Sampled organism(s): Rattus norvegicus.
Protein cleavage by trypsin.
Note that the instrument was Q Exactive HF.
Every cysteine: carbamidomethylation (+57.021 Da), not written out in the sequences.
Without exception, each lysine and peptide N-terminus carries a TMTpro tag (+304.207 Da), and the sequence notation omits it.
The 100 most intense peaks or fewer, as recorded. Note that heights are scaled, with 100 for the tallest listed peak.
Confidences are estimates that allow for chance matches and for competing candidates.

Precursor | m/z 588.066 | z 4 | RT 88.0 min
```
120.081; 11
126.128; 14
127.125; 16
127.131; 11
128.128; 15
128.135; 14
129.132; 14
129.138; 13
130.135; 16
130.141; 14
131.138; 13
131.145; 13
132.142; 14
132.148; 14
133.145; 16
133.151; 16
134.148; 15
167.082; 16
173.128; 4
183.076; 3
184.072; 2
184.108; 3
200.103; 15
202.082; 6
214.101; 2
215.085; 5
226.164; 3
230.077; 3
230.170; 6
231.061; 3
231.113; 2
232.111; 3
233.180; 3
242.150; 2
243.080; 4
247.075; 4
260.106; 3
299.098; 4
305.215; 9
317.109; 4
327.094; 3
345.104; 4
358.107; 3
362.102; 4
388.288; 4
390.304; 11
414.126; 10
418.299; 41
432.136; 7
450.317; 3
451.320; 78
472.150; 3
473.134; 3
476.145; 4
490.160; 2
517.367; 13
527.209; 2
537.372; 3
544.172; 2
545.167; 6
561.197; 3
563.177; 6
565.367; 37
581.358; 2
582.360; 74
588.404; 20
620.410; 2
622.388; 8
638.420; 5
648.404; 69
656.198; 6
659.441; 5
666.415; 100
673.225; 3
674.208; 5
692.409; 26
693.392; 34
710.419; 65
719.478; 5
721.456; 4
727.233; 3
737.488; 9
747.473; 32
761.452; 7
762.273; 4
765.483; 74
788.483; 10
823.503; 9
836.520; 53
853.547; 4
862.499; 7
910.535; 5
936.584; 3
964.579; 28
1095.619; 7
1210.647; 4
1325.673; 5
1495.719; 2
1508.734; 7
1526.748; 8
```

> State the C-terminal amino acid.
It is lysine (K).

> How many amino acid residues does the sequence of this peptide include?
15 residues.

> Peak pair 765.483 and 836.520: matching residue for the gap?
A residue mass of 71.037, that of alanine (A), matches the observed gap of 71.037.

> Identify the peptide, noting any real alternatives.
* IFTVAQMDDNSIQMK, probability 99%

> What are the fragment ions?
b(3) at 666.42, y(1) at 451.32, b(4) at 765.48, y(2) at 582.36, b(3)-H2O at 648.40, y(3) at 710.42, b(5) at 836.52, b(1) at 418.30, b(2) at 565.37, y(3)-NH3 at 693.39, b(4)-H2O at 747.47, b(6) at 964.58, y(3)-H2O at 692.41, reporter ion at 130.14, reporter ion at 133.15, reporter ion at 133.15, reporter ion at 127.13, int AQ at 200.10, reporter ion at 128.13, reporter ion at 134.15, reporter ion at 129.13, reporter ion at 128.14, reporter ion at 132.14, reporter ion at 132.15, reporter ion at 130.14, reporter ion at 126.13, reporter ion at 131.15, reporter ion at 129.14, reporter ion at 131.14, a(1) at 390.30, reporter ion at 127.13, imm F at 120.08, a(4) at 737.49, tag ion at 305.22, y(4) at 823.50, b(11) at 1526.75, b(11)-H2O at 1508.73, b(7) at 1095.62, int DDNS at 432.14, int NS at 202.08, y(5) at 910.54, a(3) at 638.42, b(9) at 1325.67, int DNS-H2O at 299.10, b(8) at 1210.65, int DNS at 317.11, int MDD at 362.10, int DDN at 345.10, int MDDN at 476.15, int MD at 247.08, int DD at 231.06, a(6) at 936.58, int DN at 230.08, int QM at 260.11, int QM-CO at 232.11, y(1) 2+ at 226.16, a(2) at 537.37, int QMDD at 490.16, int NS-H2O at 184.07, int IQ at 242.15, y(10)-H2O at 1495.72
Probable co-eluting peptide: LVAAELTSSSVLIR, 3+, precursor 588.36. Ions: b(2) at 517.37, b(3) at 588.40, b(4) at 659.44, y(7) at 761.45, b(5) at 788.48, y(8) at 862.50